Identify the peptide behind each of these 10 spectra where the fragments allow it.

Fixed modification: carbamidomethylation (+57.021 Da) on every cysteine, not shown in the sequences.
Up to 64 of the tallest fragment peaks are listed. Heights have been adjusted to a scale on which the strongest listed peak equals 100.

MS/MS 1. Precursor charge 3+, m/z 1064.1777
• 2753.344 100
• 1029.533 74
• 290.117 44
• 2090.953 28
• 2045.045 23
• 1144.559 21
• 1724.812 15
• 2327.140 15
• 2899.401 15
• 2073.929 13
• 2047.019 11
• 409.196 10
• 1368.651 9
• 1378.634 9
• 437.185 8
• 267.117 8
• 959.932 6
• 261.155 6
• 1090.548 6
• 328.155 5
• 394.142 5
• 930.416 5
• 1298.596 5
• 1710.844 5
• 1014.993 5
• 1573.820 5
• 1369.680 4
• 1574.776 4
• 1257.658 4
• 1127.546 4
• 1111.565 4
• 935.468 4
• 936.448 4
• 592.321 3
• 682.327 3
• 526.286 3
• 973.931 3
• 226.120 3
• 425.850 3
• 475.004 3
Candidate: AAM[Oxidation]FPETVMEGSVIHSTQIDPSQQTNVQK with an M+1 precursor, probable
Molecular formula: C135H217N37O48S2
Neutral mass: 3189.511 Da (M+1 peak)
Ions assigned: 226.120 (b3-CH4SO) | 290.117 (b3) | 437.185 (b4) | 1029.533 (y9) | 1144.559 (y10) | 1710.844 (y15) | 2327.140 (y21) | 2753.344 (y25)

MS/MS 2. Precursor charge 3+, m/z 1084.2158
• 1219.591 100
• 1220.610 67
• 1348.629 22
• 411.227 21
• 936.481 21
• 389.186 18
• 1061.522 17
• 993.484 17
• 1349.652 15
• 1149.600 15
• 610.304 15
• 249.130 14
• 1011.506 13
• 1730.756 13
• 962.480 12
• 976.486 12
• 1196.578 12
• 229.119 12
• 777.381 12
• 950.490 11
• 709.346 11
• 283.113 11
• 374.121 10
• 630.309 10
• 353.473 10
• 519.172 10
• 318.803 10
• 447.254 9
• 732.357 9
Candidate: DLLSLNPNNVDYLLGLFEPADLNYELER with an M+1 precursor, outside chance; DLLSLNPN[Deamidated]NVDYLLGLFEPADLNYELER, outside chance; DLLSLN[Deamidated]PNNVDYLLGLFEPADLNYELER, outside chance; DLLSLNPNN[Deamidated]VDYLLGLFEPADLNYELER, outside chance
Neutral mass: 3249.626 Da (M+1 peak)
Ions assigned (best match): 229.119 (b2) | 411.227 (b4-H2O) | 610.304 (y10^2) | 709.346 (y5) | 936.481 (y7) | 1219.591 (y10) | 1348.629 (y11)

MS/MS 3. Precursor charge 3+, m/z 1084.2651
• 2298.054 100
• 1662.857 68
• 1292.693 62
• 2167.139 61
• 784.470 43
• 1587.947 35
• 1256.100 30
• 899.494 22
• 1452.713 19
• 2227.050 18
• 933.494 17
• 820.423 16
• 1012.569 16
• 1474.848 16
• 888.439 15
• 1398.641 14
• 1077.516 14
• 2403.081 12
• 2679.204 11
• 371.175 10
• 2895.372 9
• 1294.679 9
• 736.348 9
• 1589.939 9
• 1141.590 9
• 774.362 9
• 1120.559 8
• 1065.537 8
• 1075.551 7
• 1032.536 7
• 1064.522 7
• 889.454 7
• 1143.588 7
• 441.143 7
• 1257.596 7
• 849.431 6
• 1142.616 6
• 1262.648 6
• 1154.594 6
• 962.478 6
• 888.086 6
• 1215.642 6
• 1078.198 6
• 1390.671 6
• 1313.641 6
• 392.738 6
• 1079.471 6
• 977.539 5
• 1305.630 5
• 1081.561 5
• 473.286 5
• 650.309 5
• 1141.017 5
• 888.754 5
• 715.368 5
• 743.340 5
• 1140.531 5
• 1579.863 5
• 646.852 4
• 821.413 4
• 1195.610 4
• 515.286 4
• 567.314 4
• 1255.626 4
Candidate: LLGTLLKPPSPELDLPLCPYVIGLTGGSGSGK with an M+1 precursor, probable
Molecular formula: C148H245N35O44S
Neutral mass: 3249.773 Da (M+1 peak)
Ions assigned: 371.175 (int PLC) | 646.852 (y14^2) | 650.309 (y8) | 820.423 (y10) | 933.494 (y11) | 1195.610 (y13) | 1292.693 (y14) | 1452.713 (y15) | 1474.848 (b14) | 1587.947 (b15) | 1662.857 (y17)

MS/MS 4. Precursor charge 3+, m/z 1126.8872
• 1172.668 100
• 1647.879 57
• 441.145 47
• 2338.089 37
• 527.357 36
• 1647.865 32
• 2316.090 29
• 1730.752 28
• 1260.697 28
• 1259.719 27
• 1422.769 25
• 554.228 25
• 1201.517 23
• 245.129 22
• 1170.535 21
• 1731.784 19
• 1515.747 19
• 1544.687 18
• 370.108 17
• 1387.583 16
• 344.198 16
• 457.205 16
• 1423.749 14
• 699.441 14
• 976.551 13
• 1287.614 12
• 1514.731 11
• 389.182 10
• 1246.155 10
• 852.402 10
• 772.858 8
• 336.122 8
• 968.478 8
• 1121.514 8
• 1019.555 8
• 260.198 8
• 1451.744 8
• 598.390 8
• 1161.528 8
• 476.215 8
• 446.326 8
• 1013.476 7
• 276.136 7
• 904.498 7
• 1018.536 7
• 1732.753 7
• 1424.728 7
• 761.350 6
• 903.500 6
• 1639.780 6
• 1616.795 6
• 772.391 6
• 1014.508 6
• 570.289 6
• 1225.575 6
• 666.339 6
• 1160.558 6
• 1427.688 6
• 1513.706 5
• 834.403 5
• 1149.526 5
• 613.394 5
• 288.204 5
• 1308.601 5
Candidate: FPVPDDKVDWETDWPQYSPVNYTAPAVLK with an M+1 precursor, probable
Molecular formula: C159H225N35O47
Neutral mass: 3377.640 Da (M+1 peak)
Ions assigned: 245.129 (b2) | 260.198 (y2) | 344.198 (b3) | 389.182 (int PQY) | 476.215 (int PQYS) | 527.357 (y5) | 598.390 (y6) | 699.441 (y7) | 772.858 (b13^2) | 976.551 (y9) | 1172.668 (y11) | 1259.719 (y12) | 1422.769 (y13) | 1544.687 (b13) | 1647.879 (y15) | 1730.752 (b14)

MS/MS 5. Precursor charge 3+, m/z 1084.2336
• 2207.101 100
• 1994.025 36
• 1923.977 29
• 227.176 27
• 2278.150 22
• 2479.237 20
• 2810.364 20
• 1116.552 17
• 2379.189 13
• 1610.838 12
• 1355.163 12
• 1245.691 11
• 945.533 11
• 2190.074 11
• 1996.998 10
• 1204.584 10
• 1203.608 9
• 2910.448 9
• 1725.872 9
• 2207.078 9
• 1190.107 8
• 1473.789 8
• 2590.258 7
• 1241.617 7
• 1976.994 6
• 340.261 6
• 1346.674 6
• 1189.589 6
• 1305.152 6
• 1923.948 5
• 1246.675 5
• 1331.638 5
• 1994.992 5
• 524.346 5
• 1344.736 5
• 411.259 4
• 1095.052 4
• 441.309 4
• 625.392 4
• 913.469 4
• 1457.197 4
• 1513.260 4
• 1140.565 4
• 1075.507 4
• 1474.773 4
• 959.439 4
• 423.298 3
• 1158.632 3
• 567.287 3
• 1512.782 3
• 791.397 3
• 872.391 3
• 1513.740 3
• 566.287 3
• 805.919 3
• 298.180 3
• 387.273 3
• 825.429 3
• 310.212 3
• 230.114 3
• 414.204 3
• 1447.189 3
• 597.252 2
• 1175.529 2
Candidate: LILTTTQTTAPDAPTN[Deamidated]HEVSNVQETSIVIR, probable
Molecular formula: C139H232N38O51
Precursor mass error: +1.9 ppm
Neutral mass: 3249.679 Da
Ions assigned: 227.176 (b2) | 230.114 (int TQ) | 340.261 (b3) | 387.273 (y3) | 423.298 (b4-H2O) | 441.309 (b4) | 524.346 (b5-H2O) | 597.252 (int PDAPTN[Deamidated]) | 625.392 (b6-H2O) | 805.919 (y14^2) | 945.533 (y8) | 1095.052 (b21-H2O^2) | 1158.632 (y10) | 1190.107 (y22^2) | 1245.691 (y11) | 1344.736 (y12) | 1346.674 (y25-NH3^2) | 1355.163 (y25^2) | 1447.189 (y27-H2O^2) | 1473.789 (y13) | 1512.782 (y28^2) | 1610.838 (y14) | 1725.872 (y15) | 1923.977 (y17) | 1976.994 (y18-H2O) | 1994.992 (y18) | 2190.074 (b21-NH3) | 2207.078 (b21) | 2207.101 (y20) | 2278.150 (y21) | 2379.189 (y22) | 2590.258 (y24-H2O) | 2810.364 (y26)

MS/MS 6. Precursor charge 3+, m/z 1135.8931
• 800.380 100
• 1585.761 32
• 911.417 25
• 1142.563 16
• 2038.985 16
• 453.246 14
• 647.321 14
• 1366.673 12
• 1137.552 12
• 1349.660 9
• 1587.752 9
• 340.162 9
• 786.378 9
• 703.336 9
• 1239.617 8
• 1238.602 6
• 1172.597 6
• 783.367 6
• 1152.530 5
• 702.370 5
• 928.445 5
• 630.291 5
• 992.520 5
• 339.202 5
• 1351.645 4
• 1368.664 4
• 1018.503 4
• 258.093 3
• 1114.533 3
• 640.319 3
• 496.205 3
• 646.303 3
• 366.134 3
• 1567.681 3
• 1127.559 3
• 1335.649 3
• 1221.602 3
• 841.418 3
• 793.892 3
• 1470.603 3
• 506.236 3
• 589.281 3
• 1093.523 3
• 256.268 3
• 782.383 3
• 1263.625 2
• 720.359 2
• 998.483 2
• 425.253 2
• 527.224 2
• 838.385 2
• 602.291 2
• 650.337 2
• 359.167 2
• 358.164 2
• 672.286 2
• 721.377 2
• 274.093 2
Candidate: LGQNAYPFNFTIPQN[Deamidated]LPCSVTLQPGPEDTGK with an M+1 precursor, uncertain; LGQNAYPFNFTIPQNLPCSVTLQPGPEDTGK with an M+2 precursor, outside chance; LGQNAYPFNFTIPQ[Deamidated]NLPCSVTLQPGPEDTGK with an M+1 precursor, outside chance
Neutral mass: 3404.657 Da (M+1 peak)
Ions assigned (best match): 258.093 (int PC) | 339.202 (int IPQ) | 496.205 (int PGPED) | 630.291 (b6-NH3) | 646.303 (y6) | 647.321 (b6) | 703.336 (y7) | 782.383 (y8-H2O) | 783.367 (y8-NH3) | 800.380 (y8) | 841.418 (y16-NH3^2) | 911.417 (y9-NH3) | 928.445 (y9) | 1142.563 (y11) | 1152.530 (b10) | 1349.660 (b12-NH3) | 1366.673 (b12) | 1585.761 (y15) | 2038.985 (y19)

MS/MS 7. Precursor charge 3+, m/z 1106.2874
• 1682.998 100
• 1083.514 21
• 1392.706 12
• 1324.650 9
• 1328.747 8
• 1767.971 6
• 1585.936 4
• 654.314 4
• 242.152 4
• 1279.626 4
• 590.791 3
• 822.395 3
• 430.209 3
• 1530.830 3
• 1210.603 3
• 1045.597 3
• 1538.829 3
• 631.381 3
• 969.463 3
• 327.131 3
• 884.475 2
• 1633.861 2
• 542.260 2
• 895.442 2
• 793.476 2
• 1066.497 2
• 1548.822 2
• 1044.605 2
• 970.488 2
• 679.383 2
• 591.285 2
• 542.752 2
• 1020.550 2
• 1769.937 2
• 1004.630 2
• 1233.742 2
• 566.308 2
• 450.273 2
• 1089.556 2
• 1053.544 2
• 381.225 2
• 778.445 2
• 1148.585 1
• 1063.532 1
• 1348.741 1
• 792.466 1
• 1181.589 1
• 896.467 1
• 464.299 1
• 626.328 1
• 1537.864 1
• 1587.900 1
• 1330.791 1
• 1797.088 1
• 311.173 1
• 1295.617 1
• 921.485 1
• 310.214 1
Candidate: LQPPSGSDLPAFNPVLPPAAITQVLLLANPHK with an M+1 precursor, probable
Molecular formula: C154H247N39O42
Neutral mass: 3315.840 Da (M+1 peak)
Ions assigned: 242.152 (b2) | 310.214 (int PVL) | 311.173 (int NPV) | 381.225 (y3) | 430.209 (int PAFN) | 450.273 (int PPAAI) | 566.308 (y5) | 626.328 (int PAFNPV) | 679.383 (y6) | 792.466 (y7) | 793.476 (y15^2) | 895.442 (b9) | 1004.630 (y9) | 1044.605 (y20-H2O^2) | 1063.532 (b11) | 1210.603 (b12) | 1233.742 (y11) | 1324.650 (b13) | 1537.864 (y30^2) | 1585.936 (y15) | 1633.861 (b16) | 1682.998 (y16)

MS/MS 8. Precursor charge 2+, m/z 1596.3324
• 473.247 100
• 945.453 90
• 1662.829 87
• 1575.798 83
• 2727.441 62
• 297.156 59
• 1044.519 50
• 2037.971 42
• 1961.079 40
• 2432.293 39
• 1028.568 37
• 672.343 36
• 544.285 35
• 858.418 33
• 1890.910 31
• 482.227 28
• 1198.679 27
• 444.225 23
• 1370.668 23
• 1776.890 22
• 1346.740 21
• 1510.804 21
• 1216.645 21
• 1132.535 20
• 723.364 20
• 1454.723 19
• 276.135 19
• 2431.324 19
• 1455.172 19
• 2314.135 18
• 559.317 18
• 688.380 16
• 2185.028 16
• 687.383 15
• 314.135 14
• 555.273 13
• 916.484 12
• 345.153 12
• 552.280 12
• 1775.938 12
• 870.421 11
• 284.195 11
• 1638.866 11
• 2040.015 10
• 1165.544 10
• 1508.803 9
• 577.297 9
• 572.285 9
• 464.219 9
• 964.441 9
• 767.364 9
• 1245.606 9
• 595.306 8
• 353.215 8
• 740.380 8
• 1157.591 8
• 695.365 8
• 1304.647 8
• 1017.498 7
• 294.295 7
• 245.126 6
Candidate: IAVPAPTDIQFFDISPSSFIVSWQAPNSR with an M+1 precursor, uncertain; IAVPAPTDIQ[Deamidated]FFDISPSSFIVSWQAPNSR, uncertain
Neutral mass: 3190.650 Da (M+1 peak)
Ions assigned (best match): 245.126 (y2-NH3) | 276.135 (int QF) | 284.195 (b3) | 297.156 (int QAP) | 314.135 (int PTD) | 473.247 (y4) | 482.227 (int PAPTD) | 544.285 (y5) | 555.273 (int PTDIQ) | 595.306 (int PAPTDI) | 672.343 (y6) | 858.418 (y7) | 945.453 (y8) | 1044.519 (y9) | 1157.591 (y10) | 1510.804 (b14-H2O) | 1575.798 (y14) | 1662.829 (y15) | 1775.938 (y16) | 1890.910 (y17) | 2037.971 (y18) | 2185.028 (y19)

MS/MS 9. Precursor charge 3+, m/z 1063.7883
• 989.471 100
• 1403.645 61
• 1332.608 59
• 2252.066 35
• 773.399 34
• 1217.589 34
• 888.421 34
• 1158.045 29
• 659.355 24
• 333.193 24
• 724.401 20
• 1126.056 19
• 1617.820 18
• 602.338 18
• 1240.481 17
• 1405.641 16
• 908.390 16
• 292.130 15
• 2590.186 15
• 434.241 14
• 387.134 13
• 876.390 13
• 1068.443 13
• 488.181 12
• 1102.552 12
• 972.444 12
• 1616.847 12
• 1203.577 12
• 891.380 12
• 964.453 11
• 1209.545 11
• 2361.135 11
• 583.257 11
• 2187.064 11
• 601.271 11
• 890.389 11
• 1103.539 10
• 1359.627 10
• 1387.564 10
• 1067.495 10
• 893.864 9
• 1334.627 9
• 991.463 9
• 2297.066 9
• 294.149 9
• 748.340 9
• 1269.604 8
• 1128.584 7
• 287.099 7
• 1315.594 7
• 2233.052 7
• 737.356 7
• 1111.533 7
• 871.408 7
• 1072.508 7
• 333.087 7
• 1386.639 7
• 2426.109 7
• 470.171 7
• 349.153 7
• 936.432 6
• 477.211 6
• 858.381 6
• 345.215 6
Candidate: YQGQTCGLCGDFN[Deamidated]GNLADDITDNGPATWK, favoured; YQGQTCGLCGDFNGN[Deamidated]LADDITDNGPATWK, outside chance
Neutral mass: 3188.343 Da
Ions assigned (best match): 287.099 (int N[Deamidated]GN) | 292.130 (b2) | 333.087 (int CGD) | 333.193 (y2) | 349.153 (b3) | 434.241 (y3) | 477.211 (b4) | 602.338 (y5) | 659.355 (y6) | 773.399 (y7) | 871.408 (y8-NH3) | 888.421 (y8) | 890.389 (b8-H2O) | 891.380 (b8-NH3) | 908.390 (b8) | 972.444 (y9-NH3) | 989.471 (y9) | 1068.443 (b9) | 1102.552 (y10) | 1217.589 (y11) | 1240.481 (b11) | 1315.594 (y12-NH3) | 1332.608 (y12) | 1386.639 (y13-NH3) | 1387.564 (b12) | 1403.645 (y13)

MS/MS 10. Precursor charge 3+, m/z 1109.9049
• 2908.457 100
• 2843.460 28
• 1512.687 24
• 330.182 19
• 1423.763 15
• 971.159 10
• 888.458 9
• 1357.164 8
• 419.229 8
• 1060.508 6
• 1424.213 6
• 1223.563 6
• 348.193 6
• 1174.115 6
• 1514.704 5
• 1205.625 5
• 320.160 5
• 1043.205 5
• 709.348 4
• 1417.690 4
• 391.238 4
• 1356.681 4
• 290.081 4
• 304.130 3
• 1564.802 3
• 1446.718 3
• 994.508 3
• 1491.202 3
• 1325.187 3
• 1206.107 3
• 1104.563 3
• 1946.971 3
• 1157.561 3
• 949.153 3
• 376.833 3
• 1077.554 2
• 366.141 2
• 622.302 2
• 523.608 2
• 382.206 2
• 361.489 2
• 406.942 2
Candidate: VTFAPVSTDGQAQRPLQLPVTHNAYAELM[Oxidation]R with an M+1 precursor, uncertain
Neutral mass: 3326.693 Da (M+1 peak)
Ions assigned: 320.160 (int TFA) | 330.182 (b3-H2O) | 348.193 (b3) | 419.229 (b4) | 709.348 (y12^2) | 1356.681 (y24^2) | 1417.690 (y12) | 2908.457 (y26)

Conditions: The sample was prepared from Danio rerio. The peptides result from digestion with trypsin. Spectra from Q Exactive HF. Processing: isotope clusters collapsed and converted to charge 1; other peaks left as measured.